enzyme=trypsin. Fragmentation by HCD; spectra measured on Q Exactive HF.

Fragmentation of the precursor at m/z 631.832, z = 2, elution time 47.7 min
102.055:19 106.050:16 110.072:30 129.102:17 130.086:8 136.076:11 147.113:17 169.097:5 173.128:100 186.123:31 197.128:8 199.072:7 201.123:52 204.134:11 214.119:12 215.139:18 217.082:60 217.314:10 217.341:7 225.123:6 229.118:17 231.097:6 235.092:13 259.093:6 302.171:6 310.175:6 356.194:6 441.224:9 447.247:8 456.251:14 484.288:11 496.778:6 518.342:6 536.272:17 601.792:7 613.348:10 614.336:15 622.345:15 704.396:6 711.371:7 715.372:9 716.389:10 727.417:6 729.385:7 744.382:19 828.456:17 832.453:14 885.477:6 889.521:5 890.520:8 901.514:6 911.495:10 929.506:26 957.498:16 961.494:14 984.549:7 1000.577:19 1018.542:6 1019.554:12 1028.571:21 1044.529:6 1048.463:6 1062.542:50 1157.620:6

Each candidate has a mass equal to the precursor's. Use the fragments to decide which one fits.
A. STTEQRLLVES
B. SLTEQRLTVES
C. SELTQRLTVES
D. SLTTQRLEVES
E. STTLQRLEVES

Best fit: B
Matching b and y ions: 6 for A, 13 for B, 10 for C, 9 for D and 5 for E.

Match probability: 99%
Annotated peaks:
- E immonium, 102.06
- y1+, 106.05
- a2+, 173.13
- int LT-H2O, 197.13
- b2+, 201.12
- int LT, 215.14
- y2-H2O+, 217.08
- int VE, 229.12
- int TE, 231.10
- y2+, 235.09
- b3+, 302.17
- b8-H2O++, 456.25
- y6+, 704.40
- b6+, 715.37
- b7+, 828.46
- y7+, 832.45
- a8+, 901.51
- b8-H2O+, 911.50
- b8+, 929.51
- y8+, 961.49
- a9+, 1000.58
- b9+, 1028.57
- y9-H2O+, 1044.53
- y9+, 1062.54
- b10+, 1157.62